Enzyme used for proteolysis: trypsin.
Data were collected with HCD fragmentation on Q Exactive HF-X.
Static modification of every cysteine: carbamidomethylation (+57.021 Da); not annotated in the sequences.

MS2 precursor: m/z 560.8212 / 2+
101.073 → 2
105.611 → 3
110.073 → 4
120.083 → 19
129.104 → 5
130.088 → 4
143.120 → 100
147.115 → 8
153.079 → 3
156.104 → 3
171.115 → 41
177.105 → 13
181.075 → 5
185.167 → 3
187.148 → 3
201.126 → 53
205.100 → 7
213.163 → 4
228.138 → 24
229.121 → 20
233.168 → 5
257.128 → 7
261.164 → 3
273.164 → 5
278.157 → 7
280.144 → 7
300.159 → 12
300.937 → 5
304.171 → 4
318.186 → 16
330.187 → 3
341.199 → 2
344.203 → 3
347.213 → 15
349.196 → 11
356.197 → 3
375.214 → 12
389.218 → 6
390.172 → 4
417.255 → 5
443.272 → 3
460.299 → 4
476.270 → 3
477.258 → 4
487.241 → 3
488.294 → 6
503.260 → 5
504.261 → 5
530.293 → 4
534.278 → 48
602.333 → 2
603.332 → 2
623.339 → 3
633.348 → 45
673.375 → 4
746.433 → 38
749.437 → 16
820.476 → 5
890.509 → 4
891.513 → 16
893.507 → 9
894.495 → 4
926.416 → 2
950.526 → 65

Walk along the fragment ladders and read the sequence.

The precursor has m/z 560.8212 and charge 2+, which gives a neutral mass of 1119.628 Da.

y series, read from the C-terminus, starting from water plus a proton (19.018):
y1 147.115: +128.097 = K
y2 278.157: +131.042 = M
y3 349.196: +71.039 = A
y4 477.258: +128.062 = Q
y5 534.278: +57.020 = G
y6 633.348: +99.070 = V
y7 746.433: +113.085 = L/I
y8 893.507: +147.074 = F
y9 950.526: +57.019 = G
Final y -> MH+: 170.11 = a gap that may be A + V, or G + L/I (this step gives no order)

For the b series, read from the N-terminus and start from a proton (1.007):
b2 171.115: +170.108 = a gap that may be A + V, or G + L/I (this step gives no order)
b3 228.138: +57.023 = G
b5 488.294: +260.156 = a gap that may be F + L/I (this step gives no order)

Result: <gap 170.108>GFLVGQAMK, incomplete where a mass is shown. Leu and Ile weigh the same, so both are written L.

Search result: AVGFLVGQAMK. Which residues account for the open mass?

- AV: calculated 170.106, observed 170.108
Calculated mass 1119.611 Da; observed 1119.628 Da.

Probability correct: 99%
Matched peaks: {"147.115": "y1", "278.157": "y2", "349.196": "y3", "477.258": "y4", "534.278": "y5", "633.348": "y6", "746.433": "y7", "893.507": "y8", "950.526": "y9", "171.115": "b2", "228.138": "b3", "488.294": "b5", "129.104": "y1-H2O", "130.088": "y1-NH3", "143.120": "a2", "460.299": "a5", "177.105": "int. GF-CO", "185.167": "int. LV-CO", "205.100": "int. GF", "213.163": "int. LV", "233.168": "int. FL-CO", "257.128": "int. GQA", "261.164": "int. FL", "304.171": "int. VGF", "318.186": "int. GFL", "356.197": "int. VGQA", "417.255": "int. VGFL", "101.073": "Q immonium", "120.083": "F immonium"}